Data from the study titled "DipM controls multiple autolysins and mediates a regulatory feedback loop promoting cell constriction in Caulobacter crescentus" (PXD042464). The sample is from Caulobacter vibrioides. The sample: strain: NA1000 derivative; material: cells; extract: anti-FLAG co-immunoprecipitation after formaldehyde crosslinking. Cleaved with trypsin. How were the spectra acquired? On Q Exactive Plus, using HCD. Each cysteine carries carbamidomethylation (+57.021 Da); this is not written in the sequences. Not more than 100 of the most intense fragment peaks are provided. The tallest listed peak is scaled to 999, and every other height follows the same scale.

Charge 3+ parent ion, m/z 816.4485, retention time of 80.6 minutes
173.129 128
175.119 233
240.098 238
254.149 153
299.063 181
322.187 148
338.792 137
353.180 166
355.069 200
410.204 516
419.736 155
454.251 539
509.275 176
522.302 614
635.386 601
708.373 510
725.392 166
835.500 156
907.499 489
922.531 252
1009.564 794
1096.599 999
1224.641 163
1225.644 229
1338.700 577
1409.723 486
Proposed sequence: QQLGVQALSIANQSSSSILSLFR (confidence 99%)
Mods: none
Elemental formula: C106H179N31O35
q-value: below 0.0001
Order not fixed by the main ion series: Q1-A7, L8-I10, N12-Q13, S17-I18, S20-L21
Peaks accounted for: y(1) 175.119 | y(2) 322.187 | y(4) 522.302 | y(5) 635.386 | y(7) 835.500 | y(8) 922.531 | y(9) 1009.564 | y(10) 1096.599 | y(12) 1338.700 | y(13) 1409.723 | b(7) 725.392 | b(2)-NH3 240.098 | b(3)-NH3 353.180 | b(4)-NH3 410.204 | b(5)-NH3 509.275 | b(7)-NH3 708.373 | b(9)-H2O 907.499